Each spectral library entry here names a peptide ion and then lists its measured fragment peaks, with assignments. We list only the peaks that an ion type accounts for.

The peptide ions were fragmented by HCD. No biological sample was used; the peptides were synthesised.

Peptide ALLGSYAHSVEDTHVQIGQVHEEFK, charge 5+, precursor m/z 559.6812
(157.133 1000) <a2>;
(185.128 505) <b2>;
(518.268 415) <y13^3+ M+1>;
(517.935 391) <y13^3+>;
(833.396 327) <y22^3+ M+1>;
(833.062 196) <y22^3+>;
(294.181 151) <y2>;
(707.011 143) <y18^3+>;
(814.388 127) <y21^3+ M+1>;
(661.658 98) <y17^3+ M+1>;
(657.346 89) <y11^2+>;
(730.689 69) <y19^3+>;
(661.324 64) <y17^3+>;
(814.052 63) <y21^3+>;
(689.323 59) <y5>;
(599.297 56) <y15^3+>;
(785.045 54) <y20^3+>;
(110.071 52) <imm H>;
(345.166 51) <y5^2+>;
(298.212 51) <b3>;
(776.396 47) <y13^2+>;
(129.102 45) <y1-H2O>;
(552.265 42) <y4>;
(136.075 41) <imm Y>;
(973.469 36) <y8>;
(607.813 36) <y10^2+>;
(147.113 35) <y1>;
(898.434 33) <y15^2+>;
(484.250 31) <y12^3+>
Estimated probability: 0.99

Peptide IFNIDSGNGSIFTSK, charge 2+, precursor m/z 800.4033
(1112.520 1000) <y11>;
(375.202 702) <b3>;
(997.493 397) <y10>;
(1339.646 366) <y13>;
(233.164 361) <a2>;
(910.461 284) <y9>;
(261.159 280) <b2>;
(1225.604 250) <y12>;
(482.260 207) <y4>;
(200.139 191) <internal NI-CO>;
(335.192 172) <y3>;
(460.291 170) <a4>;
(739.398 114) <y7>;
(262.118 112) <internal FN>;
(234.144 108) <y2>;
(791.895 100) <precursor-NH3^2+>;
(488.286 97) <b4>;
(228.134 97) <internal NI>;
(603.311 93) <b5>;
(743.861 85) <y14^2+>;
(670.326 79) <y13^2+>;
(120.081 76) <imm F>;
(1094.507 74) <y11-H2O>;
(343.161 68) <internal NID>;
(595.343 64) <y5>;
(853.442 62) <y8>;
(490.229 52) <internal FNID>;
(791.398 52) <precursor-H2O^2+>;
(735.352 48) <y14-NH3^2+>;
(682.379 48) <y6>;
(1322.628 47) <y13-NH3>;
(147.113 40) <y1>;
(1486.721 39) <y14>;
(661.819 37) <y13-NH3^2+>;
(661.323 34) <y13-H2O^2+>;
(690.345 32) <b6>;
(613.306 27) <y12^2+>;
(1100.535 24) <b11-H2O>;
(586.287 23) <b5-NH3>;
(1321.626 23) <y13-H2O>;
(1005.466 19) <b10>;
(1118.545 19) <b11>;
(347.207 19) <a3>;
(129.102 18) <y1-H2O>;
(734.858 18) <y14-H2O^2+>;
(979.486 16) <y10-H2O>;
(1248.594 15) <b12-NH3>;
(988.438 15) <b10-NH3>;
(1208.578 15) <y12-NH3>;
(980.469 14) <y10-NH3>;
(987.450 12) <b10-H2O>;
(901.399 12) <b9-NH3>;
(464.251 12) <y4-H2O>;
(729.358 11) <b7-H2O>;
(430.192 11) <internal NIDS>;
(673.321 11) <b6-NH3>;
(1101.521 11) <b11-NH3>;
(672.335 10) <b6-H2O>
Estimated probability: 0.99

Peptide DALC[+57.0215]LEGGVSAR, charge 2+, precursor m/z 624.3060
(675.342 1000) <y7>;
(546.299 868) <y6>;
(788.426 843) <y8>;
(948.457 720) <y9>;
(187.071 431) <b2>;
(246.127 326) <internal LC[+57.0215]-CO>;
(300.155 258) <b3>;
(274.122 256) <internal LC[+57.0215]>;
(159.077 240) <a2>;
(133.043 225) <imm C(cam)>;
(175.119 199) <y1>;
(333.188 136) <y3>;
(489.278 124) <y5>;
(657.332 113) <y7-H2O>;
(316.161 89) <y3-NH3>;
(460.185 82) <b4>;
(1061.543 76) <y10>;
(403.164 65) <internal C[+57.0215]LE>;
(272.161 53) <a3>;
(931.430 53) <y9-NH3>;
(246.156 45) <y2>;
(158.092 44) <y1-NH3>;
(930.445 44) <y9-H2O>;
(432.258 42) <y4>;
(529.274 39) <y6-NH3>;
(282.146 37) <b3-H2O>;
(157.133 33) <internal AL-CO>;
(229.129 30) <y2-NH3>;
(432.192 27) <a4>;
(465.728 26) <y9-H2O^2+>;
(771.396 23) <y8-NH3>;
(770.415 23) <y8-H2O>;
(243.133 22) <internal LE>;
(387.206 20) <internal LC[+57.0215]L>;
(315.167 20) <internal GVSA>;
(345.160 18) <internal ALC[+57.0215]>;
(215.139 18) <internal LE-CO>;
(244.093 16) <internal EGG>;
(343.162 16) <internal EGGV>;
(528.287 15) <y6-H2O>;
(474.729 14) <y9^2+>;
(185.129 13) <internal AL>;
(385.151 12) <internal C[+57.0215]LE-H2O>;
(357.176 11) <internal LEGG>;
(112.087 11) <imm R-NH3>;
(442.175 10) <b4-H2O>;
(415.231 10) <y4-NH3>
Estimated probability: 0.99